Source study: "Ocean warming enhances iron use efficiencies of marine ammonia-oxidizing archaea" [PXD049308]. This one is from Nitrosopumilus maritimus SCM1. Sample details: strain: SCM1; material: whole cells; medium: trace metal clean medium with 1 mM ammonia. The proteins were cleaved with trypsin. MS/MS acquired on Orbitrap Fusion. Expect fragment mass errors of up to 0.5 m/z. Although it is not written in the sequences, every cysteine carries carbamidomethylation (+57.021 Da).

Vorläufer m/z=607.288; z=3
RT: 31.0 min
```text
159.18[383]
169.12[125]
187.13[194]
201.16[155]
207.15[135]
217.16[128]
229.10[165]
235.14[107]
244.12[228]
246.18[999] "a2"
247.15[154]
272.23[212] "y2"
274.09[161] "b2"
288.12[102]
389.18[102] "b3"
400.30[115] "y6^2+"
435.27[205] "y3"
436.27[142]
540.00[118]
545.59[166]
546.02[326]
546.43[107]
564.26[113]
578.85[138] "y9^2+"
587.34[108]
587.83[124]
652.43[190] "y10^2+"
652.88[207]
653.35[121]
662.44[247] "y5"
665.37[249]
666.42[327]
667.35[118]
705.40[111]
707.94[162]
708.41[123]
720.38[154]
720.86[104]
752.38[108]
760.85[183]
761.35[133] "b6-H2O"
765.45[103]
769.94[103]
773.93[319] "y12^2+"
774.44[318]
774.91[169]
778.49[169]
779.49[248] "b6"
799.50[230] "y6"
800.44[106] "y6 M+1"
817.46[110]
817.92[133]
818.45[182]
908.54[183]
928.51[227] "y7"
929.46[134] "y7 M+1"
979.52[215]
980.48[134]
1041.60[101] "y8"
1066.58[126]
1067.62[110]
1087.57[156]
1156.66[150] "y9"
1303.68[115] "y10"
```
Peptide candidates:
1. CLDQFDIEHNLYPR | almost certain
Matched intensity: 36% | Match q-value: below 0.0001 | Species: Nitrosopumilus maritimus | Neutral mass: 1818.842 Da